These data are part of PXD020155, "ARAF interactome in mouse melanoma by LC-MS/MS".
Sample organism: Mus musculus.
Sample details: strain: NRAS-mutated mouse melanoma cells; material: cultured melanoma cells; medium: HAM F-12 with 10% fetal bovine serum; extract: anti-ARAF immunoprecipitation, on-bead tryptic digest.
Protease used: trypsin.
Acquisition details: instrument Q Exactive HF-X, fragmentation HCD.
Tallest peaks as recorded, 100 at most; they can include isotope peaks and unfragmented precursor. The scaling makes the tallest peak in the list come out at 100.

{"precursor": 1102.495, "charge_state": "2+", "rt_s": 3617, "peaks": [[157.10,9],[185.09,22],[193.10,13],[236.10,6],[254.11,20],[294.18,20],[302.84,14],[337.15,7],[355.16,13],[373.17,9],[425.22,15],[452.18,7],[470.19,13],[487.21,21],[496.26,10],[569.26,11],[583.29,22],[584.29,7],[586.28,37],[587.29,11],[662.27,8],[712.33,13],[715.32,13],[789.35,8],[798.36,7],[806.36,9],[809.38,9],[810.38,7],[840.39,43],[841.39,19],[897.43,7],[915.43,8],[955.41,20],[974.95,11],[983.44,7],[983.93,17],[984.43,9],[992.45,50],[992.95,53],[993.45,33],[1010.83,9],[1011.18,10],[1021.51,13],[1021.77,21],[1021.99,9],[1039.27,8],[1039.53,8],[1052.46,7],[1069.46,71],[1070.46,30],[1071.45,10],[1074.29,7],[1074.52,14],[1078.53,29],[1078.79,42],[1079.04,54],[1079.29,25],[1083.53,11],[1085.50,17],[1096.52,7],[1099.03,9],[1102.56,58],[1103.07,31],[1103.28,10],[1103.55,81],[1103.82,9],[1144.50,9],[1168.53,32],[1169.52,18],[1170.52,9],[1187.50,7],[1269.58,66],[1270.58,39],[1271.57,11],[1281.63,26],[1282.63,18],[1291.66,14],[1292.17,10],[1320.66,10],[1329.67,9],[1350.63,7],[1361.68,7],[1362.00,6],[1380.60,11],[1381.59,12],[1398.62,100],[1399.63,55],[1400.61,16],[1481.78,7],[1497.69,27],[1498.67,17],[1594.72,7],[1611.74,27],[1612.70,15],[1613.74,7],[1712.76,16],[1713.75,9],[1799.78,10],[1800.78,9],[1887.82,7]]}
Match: GYPSSTNVETVNDGAESAMFK [very high]
Modifications: none
Bond coverage: 16 of 20
Protein match: Advillin (Avil, O88398)
Position in protein: 320-340
Organism: Mus musculus
Measured neutral mass: 2202.975 Da
Order not fixed by the main ion series: G1-Y2, P3-S4, G14-A15, F20-K21
Peak labels: int(PS-CO) = 157.10; int(PS) = 185.09; a2 = 193.10; y2 = 294.18; int(PSST) = 373.17; y3 = 425.22; int(PSSTN) = 487.21; y4 = 496.26; y5 = 583.29; int(PSSTNV) = 586.28; int(PSSTNV) M+1 = 587.29; y6 = 712.33; b8-NH3 = 789.35; b8 = 806.36; y8 = 840.39; y8 M+1 = 841.39; y9 = 955.41; y19-H2O++ = 983.44; y19-NH3++ = 983.93; y19-NH3++ M+1 = 984.43; y19++ = 992.45; y19++ M+1 = 992.95; y19++ M+2 = 993.45; y10-NH3 = 1052.46; y10 = 1069.46; y10 M+1 = 1070.46; y11 = 1168.53; y12 = 1269.58; y12 M+1 = 1270.58; y13-H2O = 1380.60; y13-NH3 = 1381.59; y13 = 1398.62; y13 M+1 = 1399.63; y14 = 1497.69; y15-NH3 = 1594.72; y15 = 1611.74; y16 = 1712.76; y16 M+1 = 1713.75; y17 = 1799.78; y17 M+1 = 1800.78